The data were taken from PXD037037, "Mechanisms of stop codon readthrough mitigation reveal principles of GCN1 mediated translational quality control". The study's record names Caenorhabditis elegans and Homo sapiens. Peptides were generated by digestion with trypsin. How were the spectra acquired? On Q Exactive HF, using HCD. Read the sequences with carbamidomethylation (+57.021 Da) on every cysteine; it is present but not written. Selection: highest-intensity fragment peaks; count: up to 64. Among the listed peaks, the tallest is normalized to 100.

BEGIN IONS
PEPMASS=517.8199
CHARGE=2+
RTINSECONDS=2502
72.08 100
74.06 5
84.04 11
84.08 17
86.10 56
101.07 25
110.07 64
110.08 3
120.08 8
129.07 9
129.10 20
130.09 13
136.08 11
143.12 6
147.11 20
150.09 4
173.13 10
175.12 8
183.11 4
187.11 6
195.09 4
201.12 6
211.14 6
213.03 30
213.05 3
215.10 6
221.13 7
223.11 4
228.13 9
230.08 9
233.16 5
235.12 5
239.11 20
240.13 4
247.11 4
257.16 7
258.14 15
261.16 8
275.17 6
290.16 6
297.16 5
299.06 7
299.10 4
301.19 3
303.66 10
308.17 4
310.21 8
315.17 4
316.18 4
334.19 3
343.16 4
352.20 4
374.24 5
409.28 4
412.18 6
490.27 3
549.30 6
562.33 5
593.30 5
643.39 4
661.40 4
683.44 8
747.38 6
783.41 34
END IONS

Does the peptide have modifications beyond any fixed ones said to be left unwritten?
Negative.

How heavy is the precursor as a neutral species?
The expression (m/z − 1.00728) × 2 evaluates to 1033.625 Da.

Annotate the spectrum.
- y1, 147.11
- y2, 275.17
- y3, 374.24
- y6, 683.44
- b2, 239.11
- b3, 352.20
- b5, 562.33
- b6, 661.40
- y1-H2O, 129.10
- y1-NH3, 130.09
- y2-H2O, 257.16
- y2-NH3, 258.14
- b3-H2O, 334.19
- b6-H2O, 643.39
- internal-IP, 211.14
- internal-VQ, 228.13
- internal-PLV, 310.21
- internal-PLVV, 409.28
- imm(V), 72.08
- imm(T), 74.06
- imm(Q-NH3), 84.04
- imm(K-NH3), 84.08
- imm(L/I), 86.10
- imm(Q), 101.07
- imm(H), 110.07

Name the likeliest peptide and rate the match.
HTIPLVVQK, 0.99

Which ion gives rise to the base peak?
m/z 72.08 is labelled imm(V), which refers to the immonium ion of valine.